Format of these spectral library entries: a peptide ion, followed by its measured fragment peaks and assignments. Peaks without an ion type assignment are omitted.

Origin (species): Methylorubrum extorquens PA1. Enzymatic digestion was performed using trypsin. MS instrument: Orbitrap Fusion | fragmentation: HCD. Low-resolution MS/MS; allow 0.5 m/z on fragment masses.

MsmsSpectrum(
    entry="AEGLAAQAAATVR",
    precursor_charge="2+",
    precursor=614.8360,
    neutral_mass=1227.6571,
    MZ=[173.1, 201.1, 230.0, 240.2, 258.1, 343.1, 353.2, 371.1, 375.2, 414.2, 442.2, 446.4, 485.3, 500.3, 513.3, 517.2, 588.3, 589.5, 606.3, 716.6, 717.5, 787.5, 788.5, 841.6, 858.5, 859.6, 1028.7, 1029.7],
    y=[164, 405, 86, 72, 659, 312, 134, 143, 87, 134, 93, 186, 74, 90, 64, 380, 523, 94, 312, 689, 111, 779, 247, 78, 1000, 166, 203, 130],
    label=["a2", "b2", "a3", "b3-H2O", "b3", "a4", "b4-H2O", "b4", "y3", "a5", "b5", "y4", "a6", "y5-NH3", "b6", "y5", "y6", "y6 isotope", "parent-H2O++", "y7", "y7 isotope", "y8", "y8 isotope", "y9-NH3", "y9", "y9 isotope", "y11", "y11 isotope"]
)
How sure: confident

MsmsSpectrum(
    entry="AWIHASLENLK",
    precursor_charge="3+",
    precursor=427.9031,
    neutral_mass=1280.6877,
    MZ=[130.1, 147.2, 230.2, 374.3, 447.5, 456.4, 703.4, 704.5, 774.5, 775.4, 911.6],
    y=[228, 206, 401, 141, 132, 1000, 368, 141, 605, 247, 268],
    label=["y1-NH3", "y1", "a2", "y3", "y8-H2O++", "y8++", "y6", "y6 isotope", "y7", "y7 isotope", "y8"]
)
How sure: confident

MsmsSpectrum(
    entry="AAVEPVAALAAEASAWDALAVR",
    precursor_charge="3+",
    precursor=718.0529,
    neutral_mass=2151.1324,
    MZ=[157.2, 159.0, 175.2, 274.2, 345.2, 458.3, 529.3, 547.7, 644.3, 645.4, 661.7, 665.8, 822.5, 830.6, 831.4, 838.9, 988.6, 1059.8],
    y=[268, 356, 255, 372, 358, 457, 630, 279, 1000, 201, 241, 300, 215, 840, 202, 257, 396, 293],
    label=["y1-H2O", "imm W", "y1", "y2", "y3", "y4", "y5", "b12++", "y6", "y6 isotope", "b15++", "y13++", "b9", "y7", "y7 isotope", "b18-H2O++", "y9", "y10"]
)
How sure: confident